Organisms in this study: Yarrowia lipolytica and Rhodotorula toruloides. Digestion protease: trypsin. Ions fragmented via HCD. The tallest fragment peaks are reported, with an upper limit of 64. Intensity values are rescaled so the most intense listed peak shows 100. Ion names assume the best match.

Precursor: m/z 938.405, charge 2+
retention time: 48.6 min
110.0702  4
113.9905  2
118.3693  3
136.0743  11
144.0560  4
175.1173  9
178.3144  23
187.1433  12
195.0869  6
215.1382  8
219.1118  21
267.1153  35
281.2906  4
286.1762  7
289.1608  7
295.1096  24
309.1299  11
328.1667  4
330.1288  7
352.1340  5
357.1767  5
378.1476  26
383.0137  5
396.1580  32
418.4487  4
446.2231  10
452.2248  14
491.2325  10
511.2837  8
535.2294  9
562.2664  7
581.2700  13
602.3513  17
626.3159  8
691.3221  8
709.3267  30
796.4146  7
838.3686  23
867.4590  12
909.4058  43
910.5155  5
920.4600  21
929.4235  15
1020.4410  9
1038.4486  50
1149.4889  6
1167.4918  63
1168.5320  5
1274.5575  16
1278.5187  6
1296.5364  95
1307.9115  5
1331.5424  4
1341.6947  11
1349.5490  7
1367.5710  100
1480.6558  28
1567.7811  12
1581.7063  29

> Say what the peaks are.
{"immonium Y": 136.0743, "y1+": 175.1173, "internal TL-CO": 187.1433, "internal TL": 215.1382, "a2+": 267.1153, "internal TLA": 286.1762, "y2+": 289.1608, "b2+": 295.1096, "internal AEE": 330.1288, "b3-H2O+": 378.1476, "b3+": 396.1580, "y3+": 452.2248, "b4-H2O+": 491.2325, "b5-H2O+": 562.2664, "y4+": 581.2700, "b6-H2O+": 691.3221, "b6+": 709.3267, "b7+": 838.3686, "y7+": 909.4058, "b9-H2O+": 1020.4410, "b9+": 1038.4486, "b10-H2O+": 1149.4889, "b10+": 1167.4918, "b11-NH3+": 1278.5187, "y10+": 1296.5364, "y11-H2O+": 1349.5490, "y11+": 1367.5710, "y12+": 1480.6558, "y13+": 1581.7063}

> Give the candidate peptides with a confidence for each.
YMTLAEEEAEQEYNR (firm)

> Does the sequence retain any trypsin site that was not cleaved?
Zero.

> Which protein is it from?
FGENESH: predicted gene_8.213 protein (FGENESH: predicted gene_8.213, A0A0K3CIM6, Rhodotorula toruloides), residues 901 to 915; the same sequence is also encoded elsewhere (other genes: 3).